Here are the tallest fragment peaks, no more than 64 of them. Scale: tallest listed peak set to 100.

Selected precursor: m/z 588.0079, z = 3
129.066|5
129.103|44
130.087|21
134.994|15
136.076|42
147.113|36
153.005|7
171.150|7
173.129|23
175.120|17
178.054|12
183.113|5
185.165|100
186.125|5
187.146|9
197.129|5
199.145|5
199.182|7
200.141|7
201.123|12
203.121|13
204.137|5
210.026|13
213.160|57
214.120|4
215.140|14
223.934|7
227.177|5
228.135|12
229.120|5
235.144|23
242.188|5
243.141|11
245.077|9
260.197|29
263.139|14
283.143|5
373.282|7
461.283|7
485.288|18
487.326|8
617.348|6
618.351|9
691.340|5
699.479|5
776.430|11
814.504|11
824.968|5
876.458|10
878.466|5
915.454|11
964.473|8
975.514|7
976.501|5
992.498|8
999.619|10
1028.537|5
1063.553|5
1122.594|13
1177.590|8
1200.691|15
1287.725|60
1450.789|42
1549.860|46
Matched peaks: 147.113 y1, 260.197 y2, 373.282 y3, 187.146 y3^2+, 487.326 y4, 699.479 y6, 814.504 y7, 999.619 y9, 1200.691 y11, 1287.725 y12, 1450.789 y13, 1549.860 y14, 824.968 y15^2+, 213.160 b2, 1063.553 b10, 129.103 y1-H2O, 130.087 y1-NH3, 242.188 y2-H2O, 185.165 a2, 171.150 VV-CO internal, 186.125 GK internal, 199.145 VV internal, 199.182 II-CO internal, 200.141 NI-CO internal, 201.123 DI-CO internal, 214.120 VN internal, 227.177 II internal, 228.135 NI internal, 229.120 DI internal, 235.144 VY-CO internal, 263.139 VY internal, 136.076 imm(Y)
Candidate: IVVYSSNGKDIVNIIK
Chance of being right: 99%
Modified residues: none
Formula: C80H136N20O24
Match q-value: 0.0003
Protein: U3 small nucleolar RNA-associated protein 9 (UTP9, P38882)
Residues: 111-126
Organism: Saccharomyces cerevisiae

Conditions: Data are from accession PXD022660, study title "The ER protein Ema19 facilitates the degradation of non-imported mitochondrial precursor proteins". Species in the dataset: Chlamydomonas reinhardtii and Saccharomyces cerevisiae. Experimental condition: material: cell lysate; medium: full medium with 2% glucose; extract: GFP-Trap co-immunoprecipitation, on-bead tryptic digest. The protease used was trypsin. The experiment used Q Exactive HF as its mass spectrometer. Fragment m/z values are singly charged equivalents where a charge could be assigned, and as recorded otherwise.